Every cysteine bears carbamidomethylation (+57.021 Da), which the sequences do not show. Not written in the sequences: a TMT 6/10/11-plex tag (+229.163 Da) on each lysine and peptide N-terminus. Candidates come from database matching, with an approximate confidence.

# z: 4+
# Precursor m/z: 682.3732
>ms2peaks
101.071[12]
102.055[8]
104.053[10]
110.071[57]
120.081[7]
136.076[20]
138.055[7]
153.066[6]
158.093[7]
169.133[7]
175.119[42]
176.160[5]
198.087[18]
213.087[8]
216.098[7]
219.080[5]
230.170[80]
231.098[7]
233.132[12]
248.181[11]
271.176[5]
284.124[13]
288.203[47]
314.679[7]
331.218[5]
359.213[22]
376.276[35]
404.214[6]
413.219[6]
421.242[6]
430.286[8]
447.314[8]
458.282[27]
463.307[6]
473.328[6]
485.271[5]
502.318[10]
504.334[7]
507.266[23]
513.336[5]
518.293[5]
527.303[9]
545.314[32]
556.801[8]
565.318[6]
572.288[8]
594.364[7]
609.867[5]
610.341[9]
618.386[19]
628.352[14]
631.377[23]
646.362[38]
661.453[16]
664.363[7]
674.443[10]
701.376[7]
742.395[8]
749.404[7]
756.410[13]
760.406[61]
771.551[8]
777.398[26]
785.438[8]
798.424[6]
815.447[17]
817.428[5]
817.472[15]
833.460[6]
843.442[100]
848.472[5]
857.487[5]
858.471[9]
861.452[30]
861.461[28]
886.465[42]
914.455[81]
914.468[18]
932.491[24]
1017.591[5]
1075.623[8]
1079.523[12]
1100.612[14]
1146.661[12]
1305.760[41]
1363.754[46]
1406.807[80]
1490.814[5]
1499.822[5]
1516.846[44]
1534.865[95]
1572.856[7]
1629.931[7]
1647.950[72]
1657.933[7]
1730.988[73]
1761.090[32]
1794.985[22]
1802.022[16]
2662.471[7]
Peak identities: y1 175.119, y2 288.203, y4 518.293, y5 631.377, y7 861.461, y8^2 609.867, y9 1305.760, y10 1406.807, y11 1534.865, y12 1647.950, y13 1794.985, b1 359.213, b2 458.282, b3 545.314, b4 646.362, b5 760.406, b6 861.452, b7 932.491, b8 1079.523, y1-NH3 158.093, y2-NH3 271.176, y11-H2O 1516.846, y12-H2O 1629.931, y13-CH4SO 1730.988, y14-CH4SO 1802.022, b3-H2O 527.303, b4-H2O 628.352, b5-H2O 742.395, b6-H2O 843.442, a1 331.218, a2 430.286, a6 833.460, internal-TN-H2O 198.087, internal-TE-H2O 213.087, internal-TN 216.098, internal-AM[Oxidation] 219.080, internal-TE 231.098, Q immonium 101.071, E immonium 102.055, M immonium 104.053, cleaved tag 230.170
Best candidate: EVSTNTAM[Oxidation]IQTSKTEITELR (99%)
Mods: oxidation on M8
Monoisotopic mass: 2725.4574 Da
Bonds covered: 17 of 19
Taxon: Homo sapiens
Observed mass: 2725.464 Da

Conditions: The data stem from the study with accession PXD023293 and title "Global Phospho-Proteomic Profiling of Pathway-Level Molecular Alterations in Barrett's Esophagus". The sample analysed here came from Homo sapiens. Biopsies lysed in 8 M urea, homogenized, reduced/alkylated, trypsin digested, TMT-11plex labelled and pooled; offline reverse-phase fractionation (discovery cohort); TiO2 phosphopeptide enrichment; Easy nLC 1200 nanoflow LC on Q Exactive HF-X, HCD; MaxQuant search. Proteolytic enzyme: trypsin. Mass spectrometer used: Q Exactive HF-X. Charge deconvolution was applied to those fragments whose charge was readable.